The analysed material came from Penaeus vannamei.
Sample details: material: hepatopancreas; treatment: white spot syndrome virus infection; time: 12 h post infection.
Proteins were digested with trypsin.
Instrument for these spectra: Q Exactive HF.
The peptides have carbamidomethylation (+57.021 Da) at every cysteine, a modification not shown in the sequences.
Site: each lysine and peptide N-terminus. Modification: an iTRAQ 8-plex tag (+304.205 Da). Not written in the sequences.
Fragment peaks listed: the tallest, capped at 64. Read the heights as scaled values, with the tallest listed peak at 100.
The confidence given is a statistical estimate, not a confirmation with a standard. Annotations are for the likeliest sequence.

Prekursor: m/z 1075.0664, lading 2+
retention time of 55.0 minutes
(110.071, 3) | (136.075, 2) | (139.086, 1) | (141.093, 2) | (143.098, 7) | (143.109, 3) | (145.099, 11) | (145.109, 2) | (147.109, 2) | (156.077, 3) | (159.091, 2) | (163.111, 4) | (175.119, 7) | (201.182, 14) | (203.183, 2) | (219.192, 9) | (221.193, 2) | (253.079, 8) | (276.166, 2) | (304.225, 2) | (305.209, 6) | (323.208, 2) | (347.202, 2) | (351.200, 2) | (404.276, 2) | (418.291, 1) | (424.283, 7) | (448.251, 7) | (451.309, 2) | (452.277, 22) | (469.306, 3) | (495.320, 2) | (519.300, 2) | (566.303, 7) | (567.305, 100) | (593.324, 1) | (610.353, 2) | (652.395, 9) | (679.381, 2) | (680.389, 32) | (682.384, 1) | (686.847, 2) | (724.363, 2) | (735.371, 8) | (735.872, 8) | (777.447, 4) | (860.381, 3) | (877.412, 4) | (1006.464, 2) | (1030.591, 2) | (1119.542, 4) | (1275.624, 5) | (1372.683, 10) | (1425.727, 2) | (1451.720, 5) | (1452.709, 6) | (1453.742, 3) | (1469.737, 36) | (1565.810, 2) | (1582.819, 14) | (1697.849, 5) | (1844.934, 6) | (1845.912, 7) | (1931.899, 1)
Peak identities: 175.119 is y1 +R, 276.166 is y2 +T, 347.202 is y3 +A, 448.251 is y4 +T, 724.363 is y6 +FE, 877.412 is y7 +H[Oxidation], 1006.464 is y8 +E, 1119.542 is y9 +L, 1275.624 is y11 +GV, 1372.683 is y12 +P, 686.847 is y12 2+, 1469.737 is y13 +P, 735.371 is y13 2+, 1582.819 is y14 +L, 1697.849 is y15 +D, 452.277 is b1 +F, 567.305 is b2 +D, 680.389 is b3 +L, 777.447 is b4 +P, 1030.591 is b7 +PGV, 860.381 is y7-NH3, 1451.720 is y13-H2O, 1452.709 is y13-NH3, 1565.810 is y14-NH3, 424.283 is a1, 652.395 is a3, 351.200 is internal-PPGV, 593.324 is internal-PPGVLE, 110.071 is imm(H), 735.872 is y13 2+ isotope
Peptide matches:
#1 FDLPPGVLEH[Oxidation]FETATR | 90%
Mods: oxidation on H10; Precursor mass error: +1.1 ppm; Matched intensity: 71%; Backbone bonds with an ion: 13 of 15